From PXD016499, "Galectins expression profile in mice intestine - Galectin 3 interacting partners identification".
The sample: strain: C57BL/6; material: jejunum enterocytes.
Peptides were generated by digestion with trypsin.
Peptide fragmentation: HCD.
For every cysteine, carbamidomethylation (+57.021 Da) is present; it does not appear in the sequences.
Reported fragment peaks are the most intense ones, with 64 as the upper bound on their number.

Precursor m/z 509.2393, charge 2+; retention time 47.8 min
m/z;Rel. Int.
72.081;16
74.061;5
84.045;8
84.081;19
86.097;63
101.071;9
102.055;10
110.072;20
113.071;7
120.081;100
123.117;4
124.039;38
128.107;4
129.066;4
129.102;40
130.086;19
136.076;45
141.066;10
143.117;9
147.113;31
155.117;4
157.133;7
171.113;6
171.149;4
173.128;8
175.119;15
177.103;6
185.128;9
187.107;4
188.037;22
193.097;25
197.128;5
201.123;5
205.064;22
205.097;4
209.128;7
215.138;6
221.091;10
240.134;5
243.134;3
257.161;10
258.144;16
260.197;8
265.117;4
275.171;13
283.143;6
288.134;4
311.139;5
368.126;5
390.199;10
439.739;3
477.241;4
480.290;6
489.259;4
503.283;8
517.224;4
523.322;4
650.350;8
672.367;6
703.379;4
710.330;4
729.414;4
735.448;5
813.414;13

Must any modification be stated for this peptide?
Yes, it carries oxidation on M2.

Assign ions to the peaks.
84.045 [imm(Q-NH3)] | 84.081 [imm(K-NH3)] | 86.097 [imm(L/I)] | 101.071 [imm(Q)] | 120.081 [imm(F)] | 129.102 [y1-H2O] | 130.086 [y1-NH3] | 136.076 [imm(Y)] | 141.066 [b2-CH4SO] | 147.113 [y1] | 205.064 [b2] | 257.161 [y2-H2O] | 258.144 [y2-NH3] | 275.171 [y2] | 283.143 [internal YF-CO] | 311.139 [internal YF] | 368.126 [b3] | 390.199 [y3] | 477.241 [prec-CH4SO++] | 503.283 [y4] | 650.350 [y5] | 813.414 [y6]

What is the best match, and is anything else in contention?
GM[+15.9949]YFLDQK (0.99)

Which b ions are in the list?
b2 and b3.

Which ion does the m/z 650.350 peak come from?
The ion y5 accounts for m/z 650.350: the last 5 residues (FLDQK), charge 1+.